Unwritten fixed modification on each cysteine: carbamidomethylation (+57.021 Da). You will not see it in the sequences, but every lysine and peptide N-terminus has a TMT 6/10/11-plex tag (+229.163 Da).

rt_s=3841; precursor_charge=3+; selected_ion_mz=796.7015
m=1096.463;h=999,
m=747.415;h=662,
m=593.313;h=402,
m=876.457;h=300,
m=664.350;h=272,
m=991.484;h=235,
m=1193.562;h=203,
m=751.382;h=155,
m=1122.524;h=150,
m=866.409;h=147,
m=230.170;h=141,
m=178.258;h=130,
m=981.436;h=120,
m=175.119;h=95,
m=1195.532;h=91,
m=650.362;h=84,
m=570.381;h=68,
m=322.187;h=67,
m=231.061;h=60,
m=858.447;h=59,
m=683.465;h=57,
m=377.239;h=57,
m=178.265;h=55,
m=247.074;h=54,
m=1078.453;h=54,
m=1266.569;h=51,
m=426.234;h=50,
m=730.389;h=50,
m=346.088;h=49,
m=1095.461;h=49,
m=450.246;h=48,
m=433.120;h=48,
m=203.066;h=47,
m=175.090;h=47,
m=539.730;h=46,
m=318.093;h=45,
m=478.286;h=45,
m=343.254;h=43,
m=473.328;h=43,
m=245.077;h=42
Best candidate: FTDASDDDVAMDEPSLQFR
Match confidence: 99%
Also possible: n/a
Mods: only the fixed ones
Elemental formula: C99[13C]4H155N24[15N]O38S
Monoisotopic mass: 2387.0790 Da
Order taken from the database: S15-L16
Peak annotations: 175.119 -> y1, 322.187 -> y2, 450.246 -> y3, 650.362 -> y5, 747.415 -> y6, 876.457 -> y7, 991.484 -> y8, 1122.524 -> y9, 1193.562 -> y10, 377.239 -> b1, 478.286 -> b2, 593.313 -> b3, 664.350 -> b4, 751.382 -> b5, 866.409 -> b6, 981.436 -> b7, 1096.463 -> b8, 1195.532 -> b9, 1266.569 -> b10, 730.389 -> y6-NH3, 858.447 -> y7-H2O, 1078.453 -> b8-H2O, 203.066 -> internal SD, 231.061 -> internal DD, 245.077 -> internal DE, 247.074 -> internal MD, 318.093 -> internal SDD, 346.088 -> internal DDD, 426.234 -> internal PSLQ, 433.120 -> internal SDDD, 230.170 -> cleaved tag

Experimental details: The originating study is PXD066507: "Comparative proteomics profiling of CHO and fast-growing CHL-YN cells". The biological material was derived from Cricetulus griseus. Protease used: trypsin. Fragmentation: HCD; instrument: Orbitrap Fusion Lumos.